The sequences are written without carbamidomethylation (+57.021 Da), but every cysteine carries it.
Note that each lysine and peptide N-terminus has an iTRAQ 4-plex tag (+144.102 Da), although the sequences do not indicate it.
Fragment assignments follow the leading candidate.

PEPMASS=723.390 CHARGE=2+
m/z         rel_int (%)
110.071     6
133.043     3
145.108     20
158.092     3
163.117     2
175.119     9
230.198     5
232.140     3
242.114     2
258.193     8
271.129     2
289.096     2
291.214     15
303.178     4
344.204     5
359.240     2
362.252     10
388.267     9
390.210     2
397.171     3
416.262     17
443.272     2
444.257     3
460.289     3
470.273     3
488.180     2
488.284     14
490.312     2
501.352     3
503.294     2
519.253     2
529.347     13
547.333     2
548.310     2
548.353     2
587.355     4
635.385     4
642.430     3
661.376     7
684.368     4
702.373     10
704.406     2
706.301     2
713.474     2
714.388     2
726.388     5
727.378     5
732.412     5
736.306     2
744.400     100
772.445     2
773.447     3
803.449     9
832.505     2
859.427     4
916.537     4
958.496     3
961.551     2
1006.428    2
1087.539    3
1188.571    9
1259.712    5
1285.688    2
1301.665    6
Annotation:
175.119 y1
232.140 y2
303.178 y3
390.210 y4
503.294 y5
744.400 y8
859.427 y9
958.496 y10
1087.539 y11
258.193 b1
359.240 b2
488.284 b3
587.355 b4
702.373 b5
158.092 y1-17
726.388 y8-18
727.378 y8-17
470.273 b3-18
684.368 b5-18
230.198 a1
460.289 a3
714.388 p-18(2+)
242.114 int. PGS
145.108 intact tag
Best hit: ITEVDPGSLSAGR (confidence 99%)
Modifications: only the fixed ones
Chemical formula: C58[13C]3H104N17[15N]O22
Calculated mass: 1444.7644 Da
Explained intensity: 54%
Bond coverage: 10 of 12
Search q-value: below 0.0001
Protein match: Serine protease 43 (Prss43, Q76HL1)
Taxon: Mus musculus

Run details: The sample was prepared from Mus musculus. Experimental condition: material: sperm; itraq mix: Cmtm4 knockout and wild type. Digested with trypsin. Instrument | Q Exactive.